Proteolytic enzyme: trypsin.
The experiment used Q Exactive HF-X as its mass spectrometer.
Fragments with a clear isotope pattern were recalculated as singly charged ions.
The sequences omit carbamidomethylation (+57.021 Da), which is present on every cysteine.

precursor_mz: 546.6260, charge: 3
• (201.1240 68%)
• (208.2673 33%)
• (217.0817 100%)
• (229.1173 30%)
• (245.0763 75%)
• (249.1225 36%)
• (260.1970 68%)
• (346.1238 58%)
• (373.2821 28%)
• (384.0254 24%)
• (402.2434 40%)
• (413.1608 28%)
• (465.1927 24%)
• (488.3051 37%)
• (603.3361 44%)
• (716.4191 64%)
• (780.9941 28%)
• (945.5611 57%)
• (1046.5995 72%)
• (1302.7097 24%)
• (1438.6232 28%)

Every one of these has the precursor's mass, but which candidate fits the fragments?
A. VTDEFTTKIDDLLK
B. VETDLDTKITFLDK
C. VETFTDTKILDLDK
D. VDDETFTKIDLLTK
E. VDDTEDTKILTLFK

Select A (VTDEFTTKIDDLLK). Count of matched b and y ions: 8 for A, 1 for B, 4 for C, 0 for D and 0 for E.

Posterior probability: 0.99
Ion assignments:
* 201.1240 = b2+
* 217.0817 = internal TD
* 229.1173 = internal ID
* 245.0763 = internal DE
* 249.1225 = internal FT
* 260.1970 = y2+
* 346.1238 = internal TDE
* 373.2821 = y3+
* 488.3051 = y4+
* 603.3361 = y5+
* 716.4191 = y6+
* 945.5611 = y8+
* 1046.5995 = y9+